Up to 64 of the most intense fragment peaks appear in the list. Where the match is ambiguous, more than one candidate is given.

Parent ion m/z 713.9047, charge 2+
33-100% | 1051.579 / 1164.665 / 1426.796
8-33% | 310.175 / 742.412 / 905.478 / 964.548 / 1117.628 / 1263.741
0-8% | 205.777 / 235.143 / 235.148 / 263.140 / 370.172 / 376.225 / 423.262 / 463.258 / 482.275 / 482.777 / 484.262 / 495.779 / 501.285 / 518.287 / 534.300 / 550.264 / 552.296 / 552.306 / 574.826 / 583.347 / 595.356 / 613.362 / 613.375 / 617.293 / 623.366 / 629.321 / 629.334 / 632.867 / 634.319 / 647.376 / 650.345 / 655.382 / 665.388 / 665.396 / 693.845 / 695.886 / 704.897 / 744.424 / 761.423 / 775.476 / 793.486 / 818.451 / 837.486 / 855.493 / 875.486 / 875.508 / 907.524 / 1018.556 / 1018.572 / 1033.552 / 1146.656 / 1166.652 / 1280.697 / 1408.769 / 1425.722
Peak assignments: 1426.80: precursor; 1164.67: y10; 1051.58: y9; 1263.74: y11; 1117.63: b10; 310.18: y2; 964.55: y8; 263.14: b2; 552.31: y4; 235.14: a2; 1033.55: y9-H2O; 793.49: y6; 423.26: y3; 376.23: b3; 704.90: precursor-H2O++; 463.26: b4; 665.39: y5; 1280.70: b11; 482.78: y8++; 634.32: b6; 775.48: y6-H2O; 647.38: y5-H2O; 1146.66: y10-H2O; 623.37: y11-H2O++; 534.30: y4-H2O; 875.51: b8; 617.29: b6-NH3; 907.52: y7
Potential peptides:
1) YVISGNKLELYK: almost certain
Mods: none; Chemical formula: C67H107N15O19; Calculated monoisotopic mass: 1425.7868 Da; Share of listed intensity explained: 75%; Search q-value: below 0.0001; Stretches of unproven order: none

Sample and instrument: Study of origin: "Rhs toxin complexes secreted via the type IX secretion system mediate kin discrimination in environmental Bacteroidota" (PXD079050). Sample species: Chryseobacterium nematophagum. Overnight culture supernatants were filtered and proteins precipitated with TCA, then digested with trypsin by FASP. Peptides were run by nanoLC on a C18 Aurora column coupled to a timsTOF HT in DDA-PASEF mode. The sample: material: culture supernatant (secreted proteins); time: overnight culture; extract: TCA precipitation. The protease used was trypsin. Mass spectrometer used: timsTOF HT.